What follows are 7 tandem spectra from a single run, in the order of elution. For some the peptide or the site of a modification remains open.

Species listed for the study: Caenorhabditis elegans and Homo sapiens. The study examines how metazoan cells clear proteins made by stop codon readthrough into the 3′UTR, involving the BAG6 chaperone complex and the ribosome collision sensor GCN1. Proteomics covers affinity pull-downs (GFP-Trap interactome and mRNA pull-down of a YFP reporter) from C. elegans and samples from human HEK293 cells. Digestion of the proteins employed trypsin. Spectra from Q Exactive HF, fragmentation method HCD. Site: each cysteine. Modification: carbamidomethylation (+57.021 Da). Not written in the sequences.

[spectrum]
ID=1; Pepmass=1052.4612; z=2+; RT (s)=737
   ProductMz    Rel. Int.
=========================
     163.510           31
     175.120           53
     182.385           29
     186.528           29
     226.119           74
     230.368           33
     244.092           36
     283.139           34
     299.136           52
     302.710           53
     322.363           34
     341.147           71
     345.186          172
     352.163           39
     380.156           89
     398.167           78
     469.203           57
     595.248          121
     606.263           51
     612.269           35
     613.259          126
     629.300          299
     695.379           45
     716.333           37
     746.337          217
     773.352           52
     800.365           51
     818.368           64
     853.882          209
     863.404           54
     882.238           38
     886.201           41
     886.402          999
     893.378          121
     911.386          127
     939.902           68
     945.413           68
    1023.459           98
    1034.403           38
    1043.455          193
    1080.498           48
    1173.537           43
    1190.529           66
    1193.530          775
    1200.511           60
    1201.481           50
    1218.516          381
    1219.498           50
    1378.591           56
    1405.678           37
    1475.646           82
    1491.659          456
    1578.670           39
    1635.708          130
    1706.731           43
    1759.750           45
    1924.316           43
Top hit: GPAGDAGSP[+15.9949]GQP[+15.9949]GHP[+15.9949]GSP[+15.9949]GNP[+15.9949]GR (0.75); else anything else (0.25)
Interpreted peaks: y1 (175.12) | y3 (345.19) | y6 (629.30) | y7 (716.33) | y8 (773.35) | y9 (886.40) | y10 (1023.46) | y12 (1193.53) | y15 (1491.66) | y15++ (746.34) | y16 (1578.67) | y17 (1635.71) | y17++ (818.37) | y18 (1706.73) | y18++ (853.88) | y20++ (939.90) | b3 (226.12) | b4 (283.14) | b5 (398.17) | b6 (469.20) | b8 (613.26) | b11 (911.39) | b14 (1218.52) | b20 (1759.75) | y6-NH3 (612.27) | b5-H2O (380.16) | b8-H2O (595.25) | b11-H2O (893.38) | b14-H2O (1200.51) | b14-NH3 (1201.48) | precursor-H2O++ (1043.46) | int. AGD (244.09) | int. P[+15.9949]GQ (299.14) | int. PAGD (341.15) | int. P[+15.9949]GQP[+15.9949]GH (606.26)

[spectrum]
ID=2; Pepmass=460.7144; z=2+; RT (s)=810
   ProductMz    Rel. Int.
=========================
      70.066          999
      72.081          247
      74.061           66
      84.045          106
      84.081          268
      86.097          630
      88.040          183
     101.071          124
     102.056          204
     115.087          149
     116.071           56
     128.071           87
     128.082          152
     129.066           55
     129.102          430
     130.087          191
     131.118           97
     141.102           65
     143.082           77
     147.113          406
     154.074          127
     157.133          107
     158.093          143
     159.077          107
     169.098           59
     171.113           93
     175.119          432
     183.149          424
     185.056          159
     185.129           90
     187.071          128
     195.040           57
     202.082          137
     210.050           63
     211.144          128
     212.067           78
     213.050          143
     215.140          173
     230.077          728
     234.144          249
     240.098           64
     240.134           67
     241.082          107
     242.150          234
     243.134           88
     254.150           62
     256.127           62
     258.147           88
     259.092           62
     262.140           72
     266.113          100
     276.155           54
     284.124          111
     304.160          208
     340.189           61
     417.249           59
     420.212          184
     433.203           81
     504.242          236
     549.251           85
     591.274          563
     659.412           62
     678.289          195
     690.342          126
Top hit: DNVSAEER at M+1 (0.99)
Molecular formula: C35H58N12O17
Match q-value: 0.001
Residues whose order the peaks leave open: D1-N2
Interpreted peaks: y1 (175.12) | y2 (304.16) | y3 (433.20) | y4 (504.24) | y5 (591.27) | y6 (690.34) | b2 (230.08) | y1-NH3 (158.09) | b2-H2O (212.07) | b2-NH3 (213.05) | a1 (88.04) | a2 (202.08) | int. VSA-H2O (240.13) | int. VSA (258.15) | imm. V (72.08) | imm. E-H2O (84.05) | imm. E (102.06)

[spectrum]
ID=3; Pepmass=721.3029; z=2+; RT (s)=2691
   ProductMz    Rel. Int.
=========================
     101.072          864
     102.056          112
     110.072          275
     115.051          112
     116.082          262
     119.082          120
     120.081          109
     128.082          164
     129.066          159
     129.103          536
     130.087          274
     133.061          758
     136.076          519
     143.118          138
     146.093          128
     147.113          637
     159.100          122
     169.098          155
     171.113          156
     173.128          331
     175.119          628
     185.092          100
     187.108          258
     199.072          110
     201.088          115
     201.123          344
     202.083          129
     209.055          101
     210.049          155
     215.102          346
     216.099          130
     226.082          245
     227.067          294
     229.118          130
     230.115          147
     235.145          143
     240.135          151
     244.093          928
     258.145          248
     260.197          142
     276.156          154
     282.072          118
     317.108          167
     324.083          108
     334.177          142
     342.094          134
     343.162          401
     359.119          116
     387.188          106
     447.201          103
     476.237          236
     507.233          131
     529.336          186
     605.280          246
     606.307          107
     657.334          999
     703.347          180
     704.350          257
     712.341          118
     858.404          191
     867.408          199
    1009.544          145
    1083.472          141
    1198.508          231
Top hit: NQ[+0.9840]DSEYVEAEEK (0.55); else N[+0.9840]QDSEYVEAEEK (0.45)
Localization is not certain.
Interpreted peaks, assuming the first: y1 (147.11) | y2 (276.16) | y4 (476.24) | y5 (605.28) | y6 (704.35) | y7 (867.41) | y9 (1083.47) | y10 (1198.51) | b2 (244.09) | b3 (359.12) | y1-H2O (129.10) | y1-NH3 (130.09) | y2-H2O (258.15) | y3-H2O (387.19) | b2-H2O (226.08) | b2-NH3 (227.07) | b3-NH3 (342.09) | a2 (216.10) | imm. E (102.06) | imm. Y (136.08)

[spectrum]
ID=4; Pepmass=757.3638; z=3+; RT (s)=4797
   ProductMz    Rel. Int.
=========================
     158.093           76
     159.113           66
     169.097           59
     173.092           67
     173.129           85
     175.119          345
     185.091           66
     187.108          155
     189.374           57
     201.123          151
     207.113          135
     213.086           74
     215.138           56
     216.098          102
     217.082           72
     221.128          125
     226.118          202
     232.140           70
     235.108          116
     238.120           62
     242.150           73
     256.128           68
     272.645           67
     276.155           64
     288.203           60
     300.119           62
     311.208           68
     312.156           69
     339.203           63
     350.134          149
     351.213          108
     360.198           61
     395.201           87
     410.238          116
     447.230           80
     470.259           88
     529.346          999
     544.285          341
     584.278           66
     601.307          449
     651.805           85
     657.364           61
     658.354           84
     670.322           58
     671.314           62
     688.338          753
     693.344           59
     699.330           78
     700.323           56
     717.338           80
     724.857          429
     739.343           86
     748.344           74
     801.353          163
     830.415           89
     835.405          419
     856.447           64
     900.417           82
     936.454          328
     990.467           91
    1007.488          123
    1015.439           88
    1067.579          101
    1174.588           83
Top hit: LSETATNLSSGGGSATFSGPSGQR at M+1 (0.99)
Molecular formula: C92H149N29O38
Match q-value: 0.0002
Residues whose order the peaks leave open: L1-S2, E3-N7, S9-S14, G22-Q23
Interpreted peaks: y1 (175.12) | y3 (360.20) | y4 (447.23) | y5 (544.29) | y5++ (272.65) | y6 (601.31) | y7 (688.34) | y8 (835.41) | y9 (936.45) | y10 (1007.49) | b2 (201.12) | b7 (717.34) | b8 (830.42) | y1-NH3 (158.09) | y6-NH3 (584.28) | y7-H2O (670.32) | y7-NH3 (671.31) | y10-NH3 (990.47) | b3-H2O (312.16) | b7-H2O (699.33) | b7-NH3 (700.32) | b9-NH3 (900.42) | a2 (173.13) | int. TA (173.09) | int. PS (185.09) | int. FS-CO (207.11) | int. TN (216.10) | int. SE (217.08) | int. FS (235.11)

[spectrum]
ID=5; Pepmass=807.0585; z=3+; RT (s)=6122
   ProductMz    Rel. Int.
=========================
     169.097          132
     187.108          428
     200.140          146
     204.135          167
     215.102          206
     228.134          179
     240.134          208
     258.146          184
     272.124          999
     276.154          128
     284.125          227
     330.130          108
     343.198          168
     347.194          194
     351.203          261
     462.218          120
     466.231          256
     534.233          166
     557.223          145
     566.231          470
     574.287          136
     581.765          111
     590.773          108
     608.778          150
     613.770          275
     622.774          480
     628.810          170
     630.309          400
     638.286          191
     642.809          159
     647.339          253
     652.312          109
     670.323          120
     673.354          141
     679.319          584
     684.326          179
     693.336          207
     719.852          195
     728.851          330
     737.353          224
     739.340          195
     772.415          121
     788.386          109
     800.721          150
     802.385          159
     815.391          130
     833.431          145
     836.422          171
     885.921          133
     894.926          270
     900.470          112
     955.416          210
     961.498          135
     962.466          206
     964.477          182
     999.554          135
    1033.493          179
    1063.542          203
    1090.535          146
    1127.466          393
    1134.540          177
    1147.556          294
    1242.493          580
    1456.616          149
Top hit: TREFLWQEGHTAFANPADAEK at M+1 (0.99)
Molecular formula: C108H156N30O34
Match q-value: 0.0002
Residues whose order the peaks leave open: T1-W6, A14-N15, P16-A17, E20-K21
Interpreted peaks: y2 (276.15) | y3 (347.19) | y4 (462.22) | y6 (630.31) | y8 (815.39) | y9 (962.47) | y10 (1033.49) | y11 (1134.54) | b6 (833.43) | b7 (961.50) | b8 (1090.54) | b9 (1147.56) | b9++ (574.29) | b10++ (642.81) | b11++ (693.34) | b12++ (728.85) | b13++ (802.39) | b15++ (894.93) | y2-H2O (258.15) | b11-H2O++ (684.33) | b12-H2O++ (719.85) | b15-H2O++ (885.92) | precursor-H2O+++ (800.72) | int. PAD (284.13)

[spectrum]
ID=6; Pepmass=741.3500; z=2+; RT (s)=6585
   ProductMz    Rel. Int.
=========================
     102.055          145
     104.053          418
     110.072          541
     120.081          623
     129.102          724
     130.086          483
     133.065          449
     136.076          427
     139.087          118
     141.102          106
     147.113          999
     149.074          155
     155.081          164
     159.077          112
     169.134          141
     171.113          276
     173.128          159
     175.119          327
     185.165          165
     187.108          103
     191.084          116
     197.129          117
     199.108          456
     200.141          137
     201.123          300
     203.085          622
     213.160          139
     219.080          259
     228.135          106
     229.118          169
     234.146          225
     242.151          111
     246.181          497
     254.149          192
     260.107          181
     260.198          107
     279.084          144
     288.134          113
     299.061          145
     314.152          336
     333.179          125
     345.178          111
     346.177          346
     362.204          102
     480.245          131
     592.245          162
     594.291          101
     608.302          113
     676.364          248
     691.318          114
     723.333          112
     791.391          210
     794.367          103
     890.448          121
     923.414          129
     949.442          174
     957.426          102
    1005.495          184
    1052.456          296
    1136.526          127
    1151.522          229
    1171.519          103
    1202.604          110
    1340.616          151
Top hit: not identified

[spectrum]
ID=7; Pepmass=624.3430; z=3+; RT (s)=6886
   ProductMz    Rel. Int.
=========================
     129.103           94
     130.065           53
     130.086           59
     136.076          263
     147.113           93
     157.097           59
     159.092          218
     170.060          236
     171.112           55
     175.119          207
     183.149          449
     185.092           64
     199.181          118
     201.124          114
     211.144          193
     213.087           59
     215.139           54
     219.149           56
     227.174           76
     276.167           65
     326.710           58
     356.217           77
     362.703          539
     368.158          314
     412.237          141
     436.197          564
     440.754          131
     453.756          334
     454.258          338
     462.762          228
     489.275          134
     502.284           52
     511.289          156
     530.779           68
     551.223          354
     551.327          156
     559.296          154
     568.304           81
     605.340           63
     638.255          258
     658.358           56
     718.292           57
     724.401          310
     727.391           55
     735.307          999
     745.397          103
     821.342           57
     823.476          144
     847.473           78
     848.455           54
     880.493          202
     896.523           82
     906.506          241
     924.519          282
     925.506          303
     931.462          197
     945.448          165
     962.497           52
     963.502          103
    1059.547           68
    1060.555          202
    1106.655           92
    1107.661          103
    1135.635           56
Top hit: ILEIGSGGVIGESVQQQR at M+1 (0.90)
Molecular formula: C79H136N24O28
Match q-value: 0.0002
Residues whose order the peaks leave open: I4-G8, V9-I10, G11-E12
Interpreted peaks: y1 (175.12) | y4 (559.30) | y5 (658.36) | y6 (745.40) | y8 (931.46) | b2 (227.17) | b3 (356.22) | b8 (727.39) | a2 (199.18)